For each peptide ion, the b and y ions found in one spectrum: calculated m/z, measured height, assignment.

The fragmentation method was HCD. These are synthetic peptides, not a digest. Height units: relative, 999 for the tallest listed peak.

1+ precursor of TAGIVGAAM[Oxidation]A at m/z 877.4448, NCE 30
173.092: I = 130 b2
230.114: I = 519 b3
237.090: I = 999 y2
308.127: I = 799 y3
343.198: I = 669 b4
379.165: I = 130 y4
436.186: I = 809 y5
442.266: I = 300 b5
499.287: I = 110 b6
535.254: I = 849 y6
570.325: I = 370 b7
641.362: I = 480 b8
776.397: I = 180 y9
788.397: I = 130 b9

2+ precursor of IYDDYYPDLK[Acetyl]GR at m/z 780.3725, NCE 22
232.140: I = 60 y2
277.155: I = 140 b2
392.182: I = 80 b3
402.246: I = 50 y3
507.209: I = 130 b4
515.330: I = 40 y4
630.357: I = 30 y5
670.272: I = 200 b5
723.830: I = 60 y11++
727.410: I = 999 y6
833.335: I = 250 b6
890.473: I = 400 y7
1053.536: I = 120 y8
1158.499: I = 10 b9
1168.563: I = 100 y9
1283.590: I = 300 y10
1328.604: I = 30 b10
1446.654: I = 20 y11

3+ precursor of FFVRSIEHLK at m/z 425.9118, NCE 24
147.113: I = 60 y1
260.197: I = 50 y2
295.144: I = 60 b2
397.256: I = 30 y3
441.761: I = 40 y7++
491.296: I = 889 y8++
508.769: I = 30 b8++
526.298: I = 70 y4
564.830: I = 999 y9++
726.414: I = 10 y6
879.472: I = 20 b7

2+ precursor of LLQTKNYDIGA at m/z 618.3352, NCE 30
147.076: I = 719 y2
227.175: I = 460 b2
260.160: I = 180 y3
355.234: I = 170 b3
456.282: I = 80 b4
488.759: I = 280 b8++
505.251: I = 30 y9++
545.301: I = 20 b9++
584.377: I = 60 b5
698.420: I = 70 b6
780.389: I = 140 y7
861.483: I = 90 b7
881.436: I = 270 y8
976.510: I = 999 b8
1009.495: I = 350 y9
1089.594: I = 120 b9
1122.579: I = 50 y10

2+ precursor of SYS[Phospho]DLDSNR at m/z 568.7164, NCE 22
175.119: I = 40 y1
251.103: I = 549 b2
289.162: I = 40 y2
376.194: I = 230 y3
418.101: I = 90 b3
443.669: I = 10 y7++
491.221: I = 480 y4
525.200: I = 130 y8++
533.128: I = 120 b4
604.305: I = 230 y5
646.212: I = 50 b5
719.332: I = 220 y6
761.239: I = 60 b6
886.330: I = 999 y7